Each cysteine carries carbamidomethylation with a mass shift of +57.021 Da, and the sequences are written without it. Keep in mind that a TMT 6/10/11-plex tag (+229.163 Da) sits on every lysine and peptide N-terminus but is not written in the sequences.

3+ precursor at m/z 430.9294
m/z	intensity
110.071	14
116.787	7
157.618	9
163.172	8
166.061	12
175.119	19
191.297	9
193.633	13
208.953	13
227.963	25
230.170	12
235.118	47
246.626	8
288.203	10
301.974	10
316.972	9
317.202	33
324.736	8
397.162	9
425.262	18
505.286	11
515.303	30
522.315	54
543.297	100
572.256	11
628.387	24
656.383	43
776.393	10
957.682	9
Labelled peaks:
mz,ion
175.119,y1+ +R
288.203,y2+ +L
425.262,y3+ +H
522.315,y4+ +P
317.202,b1+ +S
543.297,b3+ +PE
656.383,b4+ +L
505.286,y4-NH3+
515.303,a3+
628.387,a4+
235.118,int. PH
110.071,imm. H
230.170,intact tag
Suggested sequence: SPELIPHLR
Confidence: almost certain
Modifications: only the fixed ones | Calculated monoisotopic mass: 1289.7659 Da | Mass error: +0.4 ppm | Organism: Drosophila melanogaster | Precursor neutral mass: 1289.766 Da

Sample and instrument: Sample species: Drosophila melanogaster. The sample: material: embryos; time: 18-24 h after egg laying; extract: anti-HA immunoprecipitation; mixed conditions: BRWD3-HA IP and Oregon-R control IP, 3 replicates each. The proteins underwent trypsin digestion. Setup: Orbitrap Fusion, HCD.